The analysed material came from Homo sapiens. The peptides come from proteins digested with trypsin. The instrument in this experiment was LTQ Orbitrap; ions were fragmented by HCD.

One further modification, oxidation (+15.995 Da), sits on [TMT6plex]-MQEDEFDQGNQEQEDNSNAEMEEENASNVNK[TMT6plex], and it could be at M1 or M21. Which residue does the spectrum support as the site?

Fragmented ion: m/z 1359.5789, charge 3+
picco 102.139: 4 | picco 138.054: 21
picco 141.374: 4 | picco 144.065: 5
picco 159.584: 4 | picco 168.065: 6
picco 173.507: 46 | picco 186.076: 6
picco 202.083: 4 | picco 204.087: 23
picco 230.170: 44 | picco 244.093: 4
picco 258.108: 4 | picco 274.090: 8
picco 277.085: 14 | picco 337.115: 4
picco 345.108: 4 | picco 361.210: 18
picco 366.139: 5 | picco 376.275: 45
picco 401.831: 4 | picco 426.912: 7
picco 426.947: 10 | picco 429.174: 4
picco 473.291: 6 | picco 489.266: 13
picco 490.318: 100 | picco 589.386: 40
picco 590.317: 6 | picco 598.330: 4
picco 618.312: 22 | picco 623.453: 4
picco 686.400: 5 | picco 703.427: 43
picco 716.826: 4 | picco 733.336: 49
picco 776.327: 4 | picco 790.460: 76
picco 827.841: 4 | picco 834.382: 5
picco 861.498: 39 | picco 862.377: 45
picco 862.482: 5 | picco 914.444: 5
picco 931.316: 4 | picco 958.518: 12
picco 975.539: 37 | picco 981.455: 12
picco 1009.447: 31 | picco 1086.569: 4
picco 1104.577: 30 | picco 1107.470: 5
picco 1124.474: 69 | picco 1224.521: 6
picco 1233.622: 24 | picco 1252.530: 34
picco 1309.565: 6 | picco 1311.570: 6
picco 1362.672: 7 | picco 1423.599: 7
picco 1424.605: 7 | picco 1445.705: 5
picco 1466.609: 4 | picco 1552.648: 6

Site: M21. Peptide: [TMT6plex]-MQEDEFDQGNQEQEDNSNAEM[Oxidation]EEENASNVNK[TMT6plex]. b4 at 733.336, b5 at 862.377 and b7 at 1124.474 will fit M21 but will not fit M1.

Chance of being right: 99%
Fragment ions: 376.275 = y1, 490.318 = y2, 589.386 = y3, 703.427 = y4, 790.460 = y5, 861.498 = y6, 975.539 = y7, 1104.577 = y8, 1233.622 = y9, 1362.672 = y10, 361.210 = b1, 489.266 = b2, 618.312 = b3, 733.336 = b4, 862.377 = b5, 1009.447 = b6, 1124.474 = b7, 1252.530 = b8, 1423.599 = b10, 473.291 = y2-NH3, 686.400 = y4-NH3, 958.518 = y7-NH3, 1086.569 = y8-H2O, 1445.705 = y11-CH4SO, 590.317 = a3, 834.382 = a5, 981.455 = a6, 202.083 = NS internal, 244.093 = DQ internal, 258.108 = QE internal, 277.085 = EM[Oxidation] internal, 429.174 = GNQE internal, 230.170 = intact tag, 1424.605 = b10+i